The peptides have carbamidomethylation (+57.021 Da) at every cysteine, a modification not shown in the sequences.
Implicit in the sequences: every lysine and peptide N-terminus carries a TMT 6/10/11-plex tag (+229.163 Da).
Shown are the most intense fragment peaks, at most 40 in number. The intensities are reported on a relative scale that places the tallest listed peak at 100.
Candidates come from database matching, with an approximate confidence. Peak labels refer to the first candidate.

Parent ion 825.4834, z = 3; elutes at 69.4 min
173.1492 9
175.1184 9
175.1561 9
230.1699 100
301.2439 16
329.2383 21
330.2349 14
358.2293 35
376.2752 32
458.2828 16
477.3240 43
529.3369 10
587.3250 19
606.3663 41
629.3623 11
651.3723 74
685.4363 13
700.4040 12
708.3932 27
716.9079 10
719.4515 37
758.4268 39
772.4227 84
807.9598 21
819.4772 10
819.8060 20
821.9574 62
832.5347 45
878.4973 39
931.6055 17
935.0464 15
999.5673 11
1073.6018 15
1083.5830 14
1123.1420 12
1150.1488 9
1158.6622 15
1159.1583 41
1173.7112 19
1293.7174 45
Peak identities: y1 +K (376.2752), y2 +T (477.3240), y3 +E (606.3663), y4 +L (719.4515), y5 +L (832.5347), y6 +V (931.6055), y8 +NQ (1173.7112), y14++ (1073.6018), b1 +V (329.2383), b2 +E (458.2828), b3 +E (587.3250), b4 +L (700.4040), b5++ +K (529.3369), b7++ +ED (651.3723), b8++ +N (708.3932), b9++ +Q (772.4227), b10++ +V (821.9574), b11++ +L (878.4973), b12++ +L (935.0464), b13++ +E (999.5673), a1 (301.2439), prec-H2O+++ (819.4772), prec-NH3+++ (819.8060), cleaved tag (230.1699)
Proposed peptide: VEELKEDNQVLLETK (99%)
PTMs: only the fixed ones; Formula: C101[13C]12H191N22[15N]3O35; Precursor mass error: +1.4 ppm; Explained intensity: 72%; Bond coverage: 13 of 14; Order taken from the database: E6-D7

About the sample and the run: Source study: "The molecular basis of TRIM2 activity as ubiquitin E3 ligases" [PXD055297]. The study's record names Homo sapiens and Mus musculus. The proteins were cleaved with trypsin. Fragmentation | HCD.